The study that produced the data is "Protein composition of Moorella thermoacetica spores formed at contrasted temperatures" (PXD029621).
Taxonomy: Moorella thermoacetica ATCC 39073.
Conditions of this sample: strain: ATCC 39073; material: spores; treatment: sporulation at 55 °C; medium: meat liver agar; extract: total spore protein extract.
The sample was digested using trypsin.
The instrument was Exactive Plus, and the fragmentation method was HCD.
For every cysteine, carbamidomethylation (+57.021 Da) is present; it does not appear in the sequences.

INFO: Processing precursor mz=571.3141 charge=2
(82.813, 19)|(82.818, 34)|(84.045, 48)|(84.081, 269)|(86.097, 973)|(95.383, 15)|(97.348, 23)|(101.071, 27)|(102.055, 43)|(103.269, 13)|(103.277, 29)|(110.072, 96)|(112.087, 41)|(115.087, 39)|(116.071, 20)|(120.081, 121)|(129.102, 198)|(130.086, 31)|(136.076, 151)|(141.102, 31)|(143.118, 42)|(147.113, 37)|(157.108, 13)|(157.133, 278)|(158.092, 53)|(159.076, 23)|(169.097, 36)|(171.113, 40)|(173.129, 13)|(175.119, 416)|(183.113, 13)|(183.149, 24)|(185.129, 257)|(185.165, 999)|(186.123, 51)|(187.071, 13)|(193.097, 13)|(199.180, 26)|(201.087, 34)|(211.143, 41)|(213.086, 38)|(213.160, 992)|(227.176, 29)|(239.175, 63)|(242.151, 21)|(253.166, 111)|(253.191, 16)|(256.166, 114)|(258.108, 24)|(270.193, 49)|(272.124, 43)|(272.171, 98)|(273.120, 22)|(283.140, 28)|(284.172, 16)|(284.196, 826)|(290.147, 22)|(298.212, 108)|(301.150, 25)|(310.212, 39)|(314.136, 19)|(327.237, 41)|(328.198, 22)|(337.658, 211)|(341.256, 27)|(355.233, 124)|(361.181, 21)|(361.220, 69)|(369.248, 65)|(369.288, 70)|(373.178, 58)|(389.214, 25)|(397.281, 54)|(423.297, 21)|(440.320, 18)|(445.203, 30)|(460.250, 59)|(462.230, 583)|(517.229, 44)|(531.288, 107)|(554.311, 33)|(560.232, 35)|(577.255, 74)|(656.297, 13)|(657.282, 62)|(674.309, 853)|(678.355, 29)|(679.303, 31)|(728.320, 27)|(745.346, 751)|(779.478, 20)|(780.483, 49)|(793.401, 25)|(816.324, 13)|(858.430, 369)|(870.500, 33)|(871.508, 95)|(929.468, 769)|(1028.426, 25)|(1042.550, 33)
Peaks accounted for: immonium E-H2O = 84.045, immonium L/I = 86.097, immonium E = 102.055, immonium R-NH3 = 112.087, internal-AP-CO = 141.102, y1-H2O = 157.108, internal-LA-CO = 157.133, y1-NH3 = 158.092, internal-TG = 159.076, internal-AP = 169.097, y1 = 175.119, internal-LA = 185.129, a2 = 185.165, internal-GE = 187.071, internal-PD = 213.086, b2 = 213.160, internal-AIA = 256.166, b3 = 284.196, internal-LAI = 298.212, internal-PDT = 314.136, y6²⁺ = 337.658, y3 = 361.181, internal-LAIA = 369.248, a4 = 369.288, y7²⁺ = 373.178, b4 = 397.281, y4-NH3 = 445.203, y4 = 462.230, y5-NH3 = 560.232, y5 = 577.255, y6-H2O = 656.297, y6-NH3 = 657.282, y6 = 674.309, y7-NH3 = 728.320, y7 = 745.346, y8 = 858.430, y9 = 929.468, y10 = 1042.550
Putative peptide: VLAIAPDTGER
Confidence: confident
Could also be: nothing close
Chemical formula: C49H84N14O17
Calculated mass: 1140.6139 Da
Cleavages seen: 9 of 10
From protein: Cysteine synthase (Moth_1706, Q2RHT1)
Residues: 286-296
Neutral mass: 1140.614 Da
Order not fixed by the main ion series: G9-E10
Likely also present: KGDKILNM(+15.99)NFAAVDR, 3+, precursor 569.97. Ions: b2 = 186.123, y2 = 290.147, b3 = 301.150, y3 = 389.214, y4 = 460.250, y5 = 531.288, y6 = 678.355